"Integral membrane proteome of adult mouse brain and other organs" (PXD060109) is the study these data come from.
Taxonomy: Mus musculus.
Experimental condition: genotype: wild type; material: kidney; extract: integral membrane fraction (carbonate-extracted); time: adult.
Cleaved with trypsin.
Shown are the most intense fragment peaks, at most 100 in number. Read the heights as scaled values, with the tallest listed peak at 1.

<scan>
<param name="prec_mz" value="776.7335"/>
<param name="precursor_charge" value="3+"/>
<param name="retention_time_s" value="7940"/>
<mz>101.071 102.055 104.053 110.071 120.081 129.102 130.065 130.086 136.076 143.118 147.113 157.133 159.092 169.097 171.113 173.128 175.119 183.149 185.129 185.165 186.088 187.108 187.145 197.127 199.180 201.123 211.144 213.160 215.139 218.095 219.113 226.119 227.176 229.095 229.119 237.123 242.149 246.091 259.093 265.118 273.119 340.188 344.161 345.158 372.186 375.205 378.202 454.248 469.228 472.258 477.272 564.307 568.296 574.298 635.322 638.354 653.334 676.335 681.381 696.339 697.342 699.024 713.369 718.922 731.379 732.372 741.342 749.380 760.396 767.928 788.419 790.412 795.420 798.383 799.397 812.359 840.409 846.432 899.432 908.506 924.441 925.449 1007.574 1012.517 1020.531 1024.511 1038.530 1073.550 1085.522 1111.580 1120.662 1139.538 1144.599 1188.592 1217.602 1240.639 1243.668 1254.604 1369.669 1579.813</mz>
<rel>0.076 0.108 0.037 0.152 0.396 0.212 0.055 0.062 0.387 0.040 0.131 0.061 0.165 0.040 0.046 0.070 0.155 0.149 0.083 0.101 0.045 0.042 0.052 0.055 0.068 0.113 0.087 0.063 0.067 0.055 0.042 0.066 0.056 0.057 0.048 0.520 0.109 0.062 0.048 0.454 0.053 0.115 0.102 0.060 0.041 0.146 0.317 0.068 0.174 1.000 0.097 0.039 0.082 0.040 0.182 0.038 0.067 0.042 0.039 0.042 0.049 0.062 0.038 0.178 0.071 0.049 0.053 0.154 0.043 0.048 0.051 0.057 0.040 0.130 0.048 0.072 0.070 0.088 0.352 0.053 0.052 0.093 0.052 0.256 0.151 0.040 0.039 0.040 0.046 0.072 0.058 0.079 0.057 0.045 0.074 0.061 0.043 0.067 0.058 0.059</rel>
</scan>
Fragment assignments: {"y1 +K": 147.113, "y3 +PM": 375.205, "y4 +P": 472.258, "y5 +Y": 635.322, "y6 +Y": 798.383, "y7 +T": 899.432, "y8 +I": 1012.517, "y9 +V": 1111.580, "y11 +EE": 1369.669, "y13 +PL": 1579.813, "y13(2+)": 790.412, "b2 +TY": 265.118, "b3 +L": 378.202, "b4 +V": 477.272, "b5 +S": 564.307, "b7 +GQ": 749.380, "b8 +P": 846.432, "b11 +LEE": 1217.602, "y1-18": 129.102, "y1-17": 130.086, "y4-18": 454.248, "y11-18(2+)": 676.335, "a2": 237.123, "int(VS-18)": 169.097, "int(PL-28)": 183.149, "int(LV-28)": 185.165, "int(GQ)": 186.088, "int(VS)": 187.108, "int(IT-28)": 187.145, "int(IT-18)": 197.127, "int(EV-28)": 201.123, "int(PL)": 211.144, "int(LV)": 213.160, "int(IT)": 215.139, "int(QP)": 226.119, "int(EV)": 229.119, "int(EE)": 259.093, "int(SGQ)": 273.119, "int(PLE)": 340.188, "int(VSGQ)": 372.186, "int(PLEE)": 469.228, "int(PLEEV)": 568.296, "int(PLEEVI)": 681.381, "imm(Q)": 101.071, "imm(E)": 102.055, "imm(M)": 104.053, "imm(Y)": 136.076}
First choice: TYLVSGQPLEEVITYYPPMK [firm]
Modifications: none
Molecular formula: C109H166N22O32S
Precursor error: +1.2 ppm
Protein: Prostaglandin E synthase 2 (Ptges2, Q8BWM0)
Position in protein: 173-192
Neutral mass: 2327.179 Da
Residues whose order the peaks leave open: T1-Y2, G6-Q7, P18-M19